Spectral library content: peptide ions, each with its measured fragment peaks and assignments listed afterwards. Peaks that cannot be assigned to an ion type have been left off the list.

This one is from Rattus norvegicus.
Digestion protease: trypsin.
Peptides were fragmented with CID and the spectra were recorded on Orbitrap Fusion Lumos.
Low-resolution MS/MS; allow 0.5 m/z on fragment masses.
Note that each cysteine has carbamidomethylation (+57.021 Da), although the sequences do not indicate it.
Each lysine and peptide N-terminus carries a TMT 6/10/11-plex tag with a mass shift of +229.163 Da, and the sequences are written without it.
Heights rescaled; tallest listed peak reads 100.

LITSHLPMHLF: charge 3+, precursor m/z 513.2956
(391.33,100) "b5 2+";(644.35,88) "y5 or b4";(630.30,83) "b9 2+";(420.67,76) "b9 3+";(458.40,75) "b10 3+";(447.75,71) "y7 2+ or b6 2+";(561.91,34) "b8 2+";(456.42,33) "b2";(757.40,17) "y6";(552.99,16) "b8-H2O 2+";
(781.45,13) "b5";(279.17,11) "y2";(686.97,9) "b10 2+"
Reliability: 0.99

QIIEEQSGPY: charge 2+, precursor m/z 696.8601
(1114.61,100) "b8";(687.85,83) "parent-H2O 2+";(970.52,52) "b6";(279.15,45) "y2";(1057.57,35) "b7";(423.16,20) "y4";(584.37,20) "b3";(842.46,20) "b5";(713.36,17) "b4";(809.30,17) "y7";
(680.26,16) "y6";(336.15,12) "y3";(551.21,10) "y5";(843.41,5) "b5 isotope";(1096.62,5) "b8-H2O";(922.37,4) "y8";(1115.79,3) "b8 isotope";(405.16,2) "y4-H2O";(971.50,2) "b6 isotope"
Reliability: 0.99

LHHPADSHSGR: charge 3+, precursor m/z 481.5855
(413.72,100) "y8 2+";(617.34,49) "b3";(475.54,30) "parent-H2O 3+";(826.32,21) "y8";(452.26,21) "a2";(343.18,16) "b1";(309.18,13) "b3 2+";(543.15,13) "y5";(393.33,12) "b5 2+";(618.26,10) "b3 isotope";
(658.20,10) "y6";(827.33,8) "y8 isotope";(634.74,7) "b10 2+";(729.18,5) "y7";(659.28,4) "y6 isotope";(319.14,3) "y3";(315.16,2) "a1"
Reliability: 0.99